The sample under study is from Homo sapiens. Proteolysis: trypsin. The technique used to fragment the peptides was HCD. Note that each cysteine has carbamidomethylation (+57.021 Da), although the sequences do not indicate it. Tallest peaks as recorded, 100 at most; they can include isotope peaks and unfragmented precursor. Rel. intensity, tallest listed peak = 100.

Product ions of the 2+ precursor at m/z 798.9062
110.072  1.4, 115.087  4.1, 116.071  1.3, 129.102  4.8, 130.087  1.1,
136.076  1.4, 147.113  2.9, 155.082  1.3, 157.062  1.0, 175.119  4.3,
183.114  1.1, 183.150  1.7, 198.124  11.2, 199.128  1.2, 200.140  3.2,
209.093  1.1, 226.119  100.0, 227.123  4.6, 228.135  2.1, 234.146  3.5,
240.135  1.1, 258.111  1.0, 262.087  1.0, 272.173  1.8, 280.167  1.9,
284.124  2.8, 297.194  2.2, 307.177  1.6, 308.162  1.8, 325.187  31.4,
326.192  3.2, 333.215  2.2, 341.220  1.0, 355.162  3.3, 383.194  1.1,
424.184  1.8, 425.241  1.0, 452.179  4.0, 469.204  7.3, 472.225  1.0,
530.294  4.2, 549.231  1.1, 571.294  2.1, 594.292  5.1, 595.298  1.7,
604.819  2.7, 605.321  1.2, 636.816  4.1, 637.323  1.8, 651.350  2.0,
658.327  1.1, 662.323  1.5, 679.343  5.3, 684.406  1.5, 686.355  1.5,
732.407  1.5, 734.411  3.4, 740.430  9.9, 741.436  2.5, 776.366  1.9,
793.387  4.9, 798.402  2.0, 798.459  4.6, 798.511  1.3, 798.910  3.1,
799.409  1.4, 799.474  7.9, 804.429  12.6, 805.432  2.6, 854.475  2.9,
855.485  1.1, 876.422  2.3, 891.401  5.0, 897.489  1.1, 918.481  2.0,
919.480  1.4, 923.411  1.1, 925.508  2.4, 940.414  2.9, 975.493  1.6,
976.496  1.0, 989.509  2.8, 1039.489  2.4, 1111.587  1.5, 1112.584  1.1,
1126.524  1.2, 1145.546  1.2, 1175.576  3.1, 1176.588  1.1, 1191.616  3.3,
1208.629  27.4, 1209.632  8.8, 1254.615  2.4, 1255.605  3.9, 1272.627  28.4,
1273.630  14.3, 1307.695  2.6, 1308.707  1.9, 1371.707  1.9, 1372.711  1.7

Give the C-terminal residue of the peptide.
The residue is lysine (K).

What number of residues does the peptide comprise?
The peptide has 15 residues.

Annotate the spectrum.
b2	226.12
b3	325.19
y12	1272.63
y12-CH4SO	1208.63
y12 M+1	1273.63
y7	804.43
a2	198.12
y7-CH4SO	740.43
y12-CH4SO M+1	1209.63
int PGEAN	469.20
b7	679.34
y5	594.29
b8	793.39
y1-H2O	129.10
b2 M+1	227.12
y5-CH4SO	530.29
y12^2	636.82
y12-NH3	1255.61
y2	234.15
int PGEA	355.16
int QV-CO	200.14
b3 M+1	326.19
precursor^2	798.91
y11	1175.58
y8-CH4SO	854.48
y1	147.11
y9	989.51
int PGE	284.12
y12-CH4SO^2	604.82
y13-CH4SO	1307.70
y7 M+1	805.43
y7-CH4SO M+1	741.44
y12-H2O	1254.62
y9-CH4SO	925.51
y3	333.22
a3	297.19
int QV	228.14
int PINM(+15.99)V	571.29
y8	918.48
a7	651.35
y13-CH4SO M+1	1308.71
y13	1371.71
b8-NH3	776.37
b3-NH3	308.16
y12^2 M+1	637.32
y13 M+1	1372.71
y5 M+1	595.30
b3-H2O	307.18
y13^2	686.36
precursor^2 M+1	799.41
y8 M+1	919.48
int PG	155.08
a2 M+1	199.13
y12-CH4SO^2 M+1	605.32
int VPGE	383.19
int PINM(+15.99)VS	658.33
y11 M+1	1176.59
y1-NH3	130.09
y8-CH4SO M+1	855.49
b2-NH3	209.09
int NM(+15.99)	262.09
int GEA	258.11
int PINM(+15.99)	472.23

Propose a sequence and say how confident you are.
PQVPGEANPINM(+15.99)VSK
Confidence in the match: near certain

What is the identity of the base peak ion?
m/z 226.119 is due to b2, that is, the first 2 residues (PQ), charge 1+.

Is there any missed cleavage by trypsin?
Missed sites: 0.

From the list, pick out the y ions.
y1, y2, y3, y5, y7, y8, y9, y11, y12 and y13.